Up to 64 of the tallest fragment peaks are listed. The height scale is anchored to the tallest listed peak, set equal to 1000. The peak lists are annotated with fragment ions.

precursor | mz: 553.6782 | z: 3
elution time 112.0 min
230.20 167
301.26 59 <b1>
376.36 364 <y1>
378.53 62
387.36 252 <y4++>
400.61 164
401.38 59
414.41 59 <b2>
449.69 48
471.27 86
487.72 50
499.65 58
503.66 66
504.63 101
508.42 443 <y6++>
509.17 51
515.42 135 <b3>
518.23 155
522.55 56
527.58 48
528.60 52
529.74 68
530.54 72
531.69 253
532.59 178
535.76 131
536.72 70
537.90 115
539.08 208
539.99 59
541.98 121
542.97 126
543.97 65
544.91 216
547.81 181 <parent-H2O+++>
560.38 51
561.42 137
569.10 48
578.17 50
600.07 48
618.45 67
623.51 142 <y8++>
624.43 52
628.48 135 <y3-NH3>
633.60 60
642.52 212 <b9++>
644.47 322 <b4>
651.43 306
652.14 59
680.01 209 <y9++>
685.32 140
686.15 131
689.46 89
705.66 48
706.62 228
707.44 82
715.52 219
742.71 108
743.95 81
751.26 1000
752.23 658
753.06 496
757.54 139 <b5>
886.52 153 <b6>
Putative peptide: [TMT6plex]-ALTELEQLRK[TMT6plex] (prob. 99%)
Calculated monoisotopic mass: 1658.0133 Da
Error: -0.3 ppm
Cleavages seen: 7 of 9
Organism: Homo sapiens
Neutral mass: 1658.013 Da
Peptide ends: one end was not made by the enzyme
Stretches of unproven order: Q7-R9

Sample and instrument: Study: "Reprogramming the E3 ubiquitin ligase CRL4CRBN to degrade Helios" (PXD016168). Sample organism: Homo sapiens. Sample conditions: run type: fraction series; strain: Jurkat; material: cells; health: T-cell acute lymphoblastic leukemia cell line; time: 4 hours; tmt channels: vehicle (DMSO) x3, ALV1 1 µM, ALV2 1 µM; fraction: 21. Digestion of the proteins employed trypsin. Which instrument and fragmentation? Orbitrap Fusion Lumos and CID. MS2 resolution: low (0.5 m/z tolerance).